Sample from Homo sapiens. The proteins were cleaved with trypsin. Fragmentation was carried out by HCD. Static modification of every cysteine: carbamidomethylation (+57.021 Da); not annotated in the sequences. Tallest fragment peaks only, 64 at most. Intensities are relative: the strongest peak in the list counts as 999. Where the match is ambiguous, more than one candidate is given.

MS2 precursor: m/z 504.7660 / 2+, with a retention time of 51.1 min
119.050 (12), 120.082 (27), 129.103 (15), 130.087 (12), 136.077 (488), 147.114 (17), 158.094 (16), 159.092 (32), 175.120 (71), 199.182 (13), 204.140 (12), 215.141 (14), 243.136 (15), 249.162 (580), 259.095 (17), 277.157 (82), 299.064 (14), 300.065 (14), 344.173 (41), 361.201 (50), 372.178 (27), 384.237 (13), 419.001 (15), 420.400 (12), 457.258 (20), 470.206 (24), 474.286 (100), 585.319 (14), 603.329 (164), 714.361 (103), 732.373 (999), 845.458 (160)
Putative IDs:
  YIQ[+0.9840]ELWR (confidence 99%)
Modifications: deamidation on Q3
Formula: C48H69N11O13
From protein: Large ribosomal subunit protein eL15 (RPL15, P61313)
Residues whose order the peaks leave open: none
Annotation: 136.077 [imm(Y)] | 158.094 [y1-17] | 159.092 [imm(W)] | 175.120 [y1] | 215.141 [internal IQ[+0.9840]-28] | 243.136 [internal IQ[+0.9840]] | 249.162 [a2] | 259.095 [internal Q[+0.9840]E] | 277.157 [b2] | 344.173 [y2-17] | 361.201 [y2] | 372.178 [internal IQ[+0.9840]E] | 457.258 [y3-17] | 474.286 [y3] | 585.319 [y4-18] | 603.329 [y4] | 714.361 [y5-18] | 732.373 [y5] | 845.458 [y6]